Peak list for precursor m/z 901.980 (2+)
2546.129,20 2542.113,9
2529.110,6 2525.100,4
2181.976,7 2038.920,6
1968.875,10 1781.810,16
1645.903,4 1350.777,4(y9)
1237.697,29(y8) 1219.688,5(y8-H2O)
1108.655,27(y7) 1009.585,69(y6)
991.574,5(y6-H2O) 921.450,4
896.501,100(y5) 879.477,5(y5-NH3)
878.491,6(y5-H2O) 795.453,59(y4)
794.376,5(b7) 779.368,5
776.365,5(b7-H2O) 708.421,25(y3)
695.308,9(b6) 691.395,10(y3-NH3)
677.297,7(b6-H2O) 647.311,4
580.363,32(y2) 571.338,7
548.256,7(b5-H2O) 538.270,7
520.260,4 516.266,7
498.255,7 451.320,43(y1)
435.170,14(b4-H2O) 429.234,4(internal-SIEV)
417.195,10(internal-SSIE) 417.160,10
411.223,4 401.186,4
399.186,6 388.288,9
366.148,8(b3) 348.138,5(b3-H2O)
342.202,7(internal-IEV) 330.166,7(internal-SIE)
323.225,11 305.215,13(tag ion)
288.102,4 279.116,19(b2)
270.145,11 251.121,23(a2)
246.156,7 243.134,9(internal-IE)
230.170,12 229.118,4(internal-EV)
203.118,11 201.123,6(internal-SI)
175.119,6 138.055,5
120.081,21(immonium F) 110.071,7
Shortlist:
- FMSSIEVITSQEK[TMTpro] (0.99)
Modified residues: a TMTpro tag on K13
Chemical formula: C73[13C]7H132N16[15N]2O26S
Calculated monoisotopic mass: 1801.9456 Da
Share of listed intensity explained: 72%
Bonds covered: 11 of 12
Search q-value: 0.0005
Source protein: Sodium/calcium exchanger 1 (Slc8a1, Q01728)
Organism: Rattus norvegicus
Order taken from the database: F1-M2

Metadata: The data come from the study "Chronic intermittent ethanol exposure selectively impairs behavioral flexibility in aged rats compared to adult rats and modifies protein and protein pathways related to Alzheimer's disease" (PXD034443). The sample was taken from Rattus norvegicus. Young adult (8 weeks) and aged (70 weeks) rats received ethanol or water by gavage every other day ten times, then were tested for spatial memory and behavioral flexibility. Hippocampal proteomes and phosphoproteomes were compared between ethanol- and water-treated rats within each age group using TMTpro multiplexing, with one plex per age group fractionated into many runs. The sample: material: hippocampus; time: young adult (8 weeks old at start); tmt mix: ethanol gavage and water gavage rats; fraction: 1. The peptides result from digestion with trypsin. Spectrometer: Q Exactive HF.